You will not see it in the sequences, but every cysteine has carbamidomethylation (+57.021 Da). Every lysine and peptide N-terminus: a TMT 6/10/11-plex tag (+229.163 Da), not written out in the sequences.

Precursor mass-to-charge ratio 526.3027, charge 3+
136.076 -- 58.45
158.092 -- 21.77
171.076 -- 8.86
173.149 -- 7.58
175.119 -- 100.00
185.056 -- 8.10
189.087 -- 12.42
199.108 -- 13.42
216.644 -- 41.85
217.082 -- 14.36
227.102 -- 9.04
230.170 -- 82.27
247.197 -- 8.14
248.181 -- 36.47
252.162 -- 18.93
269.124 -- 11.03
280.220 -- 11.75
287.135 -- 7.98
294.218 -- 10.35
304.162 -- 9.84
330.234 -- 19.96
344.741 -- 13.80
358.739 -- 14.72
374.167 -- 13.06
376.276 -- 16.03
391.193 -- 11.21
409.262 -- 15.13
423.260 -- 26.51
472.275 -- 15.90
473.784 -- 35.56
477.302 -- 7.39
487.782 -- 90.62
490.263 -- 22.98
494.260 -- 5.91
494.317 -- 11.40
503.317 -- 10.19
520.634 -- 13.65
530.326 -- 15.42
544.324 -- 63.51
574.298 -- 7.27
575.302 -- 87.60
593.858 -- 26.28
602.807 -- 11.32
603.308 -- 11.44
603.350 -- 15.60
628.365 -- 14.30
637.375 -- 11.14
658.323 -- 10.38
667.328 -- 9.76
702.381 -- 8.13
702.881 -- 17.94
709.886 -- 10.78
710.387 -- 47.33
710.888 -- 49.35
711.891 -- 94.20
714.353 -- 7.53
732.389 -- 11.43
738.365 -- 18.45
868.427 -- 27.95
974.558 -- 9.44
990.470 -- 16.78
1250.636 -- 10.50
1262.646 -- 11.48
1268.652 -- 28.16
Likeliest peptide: KEEELVSER
Assignment confidence: almost certain, 99%
Mods: only the fixed ones | Monoisotopic mass: 1575.8874 Da | Precursor mass error: -0.7 ppm | Intensity explained: 39% | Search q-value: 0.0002 | Species: Homo sapiens | Order taken from the database: none
Marked peaks: {"158.092": "y1-NH3", "175.119": "y1", "230.170": "tag ion", "287.135": "y2-NH3", "294.218": "b1^2", "304.162": "y2", "358.739": "b2^2", "374.167": "y3-NH3", "391.193": "y3", "423.260": "b3^2", "487.782": "b4^2", "490.263": "y4", "544.324": "b5^2", "593.858": "b6^2", "603.350": "y5", "628.365": "b7-H2O^2", "637.375": "b7^2", "732.389": "y6", "974.558": "b4", "990.470": "y8"}

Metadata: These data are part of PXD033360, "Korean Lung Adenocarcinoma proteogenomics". Species sampled: Homo sapiens. The sample: material: lung tissue; clinical group: never-smoker lung adenocarcinoma without EGFR or ALK alteration; extract: tryptic peptides, high-pH reversed-phase fraction, global proteome; fraction: 21. The peptides result from digestion with trypsin. The spectra come from Q Exactive, and fragmentation was by HCD.